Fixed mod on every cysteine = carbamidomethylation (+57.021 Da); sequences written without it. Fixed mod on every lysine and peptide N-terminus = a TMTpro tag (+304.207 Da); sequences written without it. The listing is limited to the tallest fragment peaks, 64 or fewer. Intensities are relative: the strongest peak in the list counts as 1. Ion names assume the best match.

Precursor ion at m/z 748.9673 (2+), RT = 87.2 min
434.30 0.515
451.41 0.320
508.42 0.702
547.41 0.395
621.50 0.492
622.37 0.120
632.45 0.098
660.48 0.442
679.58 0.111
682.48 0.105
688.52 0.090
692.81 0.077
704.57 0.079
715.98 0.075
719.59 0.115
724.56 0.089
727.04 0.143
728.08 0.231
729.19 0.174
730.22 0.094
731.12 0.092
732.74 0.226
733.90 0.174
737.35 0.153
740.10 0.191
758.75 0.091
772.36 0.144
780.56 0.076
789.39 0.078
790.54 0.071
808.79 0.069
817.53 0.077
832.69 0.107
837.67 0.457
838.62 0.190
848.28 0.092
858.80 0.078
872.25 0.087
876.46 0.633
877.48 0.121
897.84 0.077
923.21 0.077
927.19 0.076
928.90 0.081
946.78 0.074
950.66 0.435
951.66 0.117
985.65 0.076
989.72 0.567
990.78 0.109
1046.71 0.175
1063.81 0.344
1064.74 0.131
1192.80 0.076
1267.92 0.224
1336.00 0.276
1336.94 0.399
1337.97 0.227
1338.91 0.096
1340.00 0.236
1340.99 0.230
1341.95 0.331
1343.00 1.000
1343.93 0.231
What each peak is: 451.41: y1 +K | 508.42: y2 +G | 621.50: y3 +L | 837.67: y5 +SE | 950.66: y6 +L | 1063.81: y7 +I | 434.30: b1 +E | 547.41: b2 +I | 660.48: b3 +L | 876.46: b5 +SE | 989.72: b6 +L | 1046.71: b7 +G | 632.45: a3 | 740.10: precursor-H2O^2 | 622.37: y3 13C | 838.62: y5 13C | 877.48: b5 13C | 951.66: y6 13C | 990.78: b6 13C | 1064.74: y7 13C
Peptide: EILSELGK
Probability correct: 0.99
Error: +6.2 ppm
Intensity explained: 49%
Bond coverage: 6 of 7
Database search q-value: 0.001
Species: Homo sapiens
Measured neutral mass: 1495.920 Da
Stretches of unproven order: S4-E5

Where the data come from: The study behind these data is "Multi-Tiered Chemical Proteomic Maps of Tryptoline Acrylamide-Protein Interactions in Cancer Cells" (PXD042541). Sample from Homo sapiens. Sample details: strain: Ramos; material: cells. Protease for the digest: trypsin. Fragmentation type: CID. The fragment scans are low resolution (about ±0.5 m/z).